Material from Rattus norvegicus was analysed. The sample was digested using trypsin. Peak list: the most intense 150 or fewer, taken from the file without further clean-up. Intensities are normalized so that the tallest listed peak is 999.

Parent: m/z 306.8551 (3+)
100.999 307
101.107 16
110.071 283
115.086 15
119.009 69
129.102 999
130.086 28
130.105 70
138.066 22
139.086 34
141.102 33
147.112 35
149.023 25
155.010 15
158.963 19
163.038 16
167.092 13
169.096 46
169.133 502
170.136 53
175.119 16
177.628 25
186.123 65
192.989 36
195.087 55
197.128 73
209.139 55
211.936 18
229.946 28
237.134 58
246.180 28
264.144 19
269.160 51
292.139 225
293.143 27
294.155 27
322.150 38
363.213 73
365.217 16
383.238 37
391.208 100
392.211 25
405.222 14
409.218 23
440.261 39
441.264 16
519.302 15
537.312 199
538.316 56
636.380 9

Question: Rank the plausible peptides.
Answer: GKPVPGHVK, 99%

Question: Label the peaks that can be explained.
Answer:
mz,ion
101.107,immonium K
110.071,immonium H
129.102,y1-H2O
130.086,y1-NH3
130.105,y1-H2O isotope
147.112,y1
169.096,b2-NH3
186.123,b2
246.180,y2
269.160,y5²⁺
292.139,internal-PGH
293.143,internal-PGH isotope
294.155,internal-GHV
365.217,b4-NH3
383.238,y3
391.208,internal-VPGH
392.211,internal-VPGH isotope
440.261,y4
441.264,y4 isotope
537.312,y5
538.316,y5 isotope
636.380,y6

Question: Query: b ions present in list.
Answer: b2.

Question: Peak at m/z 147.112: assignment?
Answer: For m/z 147.112, the assignment is y1: the last residue (K), charge 1+.

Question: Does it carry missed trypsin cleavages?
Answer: The peptide contains none.

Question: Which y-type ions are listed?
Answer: y1, y2, y3, y4, y5 and y6.